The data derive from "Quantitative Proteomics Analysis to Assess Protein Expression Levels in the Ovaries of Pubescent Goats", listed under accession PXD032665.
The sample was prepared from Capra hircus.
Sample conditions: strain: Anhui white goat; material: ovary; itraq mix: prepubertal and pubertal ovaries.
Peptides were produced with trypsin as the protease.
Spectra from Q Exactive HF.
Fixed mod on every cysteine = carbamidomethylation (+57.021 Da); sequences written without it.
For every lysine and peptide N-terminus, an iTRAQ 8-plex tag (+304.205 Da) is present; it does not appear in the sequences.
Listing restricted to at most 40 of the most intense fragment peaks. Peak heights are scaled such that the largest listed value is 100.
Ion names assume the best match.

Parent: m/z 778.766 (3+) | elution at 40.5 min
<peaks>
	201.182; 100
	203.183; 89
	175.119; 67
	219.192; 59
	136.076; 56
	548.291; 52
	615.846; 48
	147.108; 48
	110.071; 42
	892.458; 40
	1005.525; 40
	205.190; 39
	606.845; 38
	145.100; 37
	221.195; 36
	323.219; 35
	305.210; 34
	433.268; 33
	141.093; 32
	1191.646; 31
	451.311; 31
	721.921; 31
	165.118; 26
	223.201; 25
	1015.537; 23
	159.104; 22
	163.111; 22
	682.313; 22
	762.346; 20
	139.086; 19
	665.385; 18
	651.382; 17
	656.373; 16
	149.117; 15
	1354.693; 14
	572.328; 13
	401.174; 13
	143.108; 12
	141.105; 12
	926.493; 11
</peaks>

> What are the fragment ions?
Y immonium (136.08), y1 (175.12), intact tag (305.21), y3-17 (401.17), b1 (433.27), b2 (548.29), b4^2 (572.33), b5-18^2 (606.85), b5^2 (615.85), b6-18^2 (656.37), b6^2 (665.39), y5 (682.31), b7^2 (721.92), y6-17 (762.35), y7 (892.46), y8 (1005.53), y10 (1191.65), y11 (1354.69)

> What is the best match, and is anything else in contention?
QDKYSVLLPTYNER
Probability correct: 0.99
Other contenders: none found

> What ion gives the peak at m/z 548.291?
The ion b2 gives the peak at m/z 548.291; it corresponds to the first 2 residues (QD), charge 1+.

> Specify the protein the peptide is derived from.
Dolichol-phosphate mannosyltransferase subunit 1 (DPM1, A0A452FXS3), residues 24 to 37; it is shared, with other genes numbering 1.

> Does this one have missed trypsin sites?
No cut occurred after K3, so the count is 1.

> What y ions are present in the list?
y1, y5, y7, y8, y10 and y11.